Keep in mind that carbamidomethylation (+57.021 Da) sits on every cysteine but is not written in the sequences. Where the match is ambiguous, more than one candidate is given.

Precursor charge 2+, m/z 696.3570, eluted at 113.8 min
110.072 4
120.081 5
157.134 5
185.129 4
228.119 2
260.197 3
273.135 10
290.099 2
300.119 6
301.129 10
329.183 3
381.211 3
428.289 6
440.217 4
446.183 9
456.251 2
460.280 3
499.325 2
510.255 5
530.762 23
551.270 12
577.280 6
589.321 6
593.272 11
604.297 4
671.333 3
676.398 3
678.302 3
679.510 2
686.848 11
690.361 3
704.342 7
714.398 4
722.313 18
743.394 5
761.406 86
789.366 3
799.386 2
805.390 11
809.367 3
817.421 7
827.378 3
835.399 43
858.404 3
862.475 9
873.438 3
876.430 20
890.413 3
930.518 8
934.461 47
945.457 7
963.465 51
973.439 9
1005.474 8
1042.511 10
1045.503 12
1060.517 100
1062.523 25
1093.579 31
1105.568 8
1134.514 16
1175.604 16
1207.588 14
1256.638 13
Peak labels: y5 at 551.270, y7 +PL at 761.406, y7 2+ at 381.211, y8 +D at 876.430, y9 +S at 963.465, y10 +P at 1060.517, y10 2+ at 530.762, y11 +F at 1207.588, y11 2+ at 604.297, b2 +AI at 185.129, y7-H2O at 743.394, y9-H2O at 945.457, y10-H2O at 1042.511, a2 at 157.134, int(PSD) at 300.119, int(PSDPL) at 510.255, Imm-F at 120.081
Candidate peptides:
#1 AIFPSDPLSTESK [0.99]
Formula: C62H98N14O22
Precursor mass error: +1.0 ppm
Bond coverage: 6 of 12
Probably co-isolated: HYYLLDEAELK (2+, m/z 697.36): y2 at 260.197, b2 at 301.129, y4 at 460.280, b4 at 577.280, y5 at 589.321, b5 at 690.361, b6 at 805.390, y8 at 930.518, b8 at 1005.474, y9 at 1093.579, b9 at 1134.514, y10 at 1256.638

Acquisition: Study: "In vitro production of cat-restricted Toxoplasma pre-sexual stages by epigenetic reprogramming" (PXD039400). Species listed for the study: Homo sapiens and Toxoplasma gondii RH. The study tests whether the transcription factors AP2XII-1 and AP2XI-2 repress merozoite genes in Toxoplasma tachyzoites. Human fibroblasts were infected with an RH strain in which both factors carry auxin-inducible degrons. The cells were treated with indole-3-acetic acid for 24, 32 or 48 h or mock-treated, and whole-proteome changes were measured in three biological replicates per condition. For digestion, trypsin was used. Data acquired on Q Exactive HF.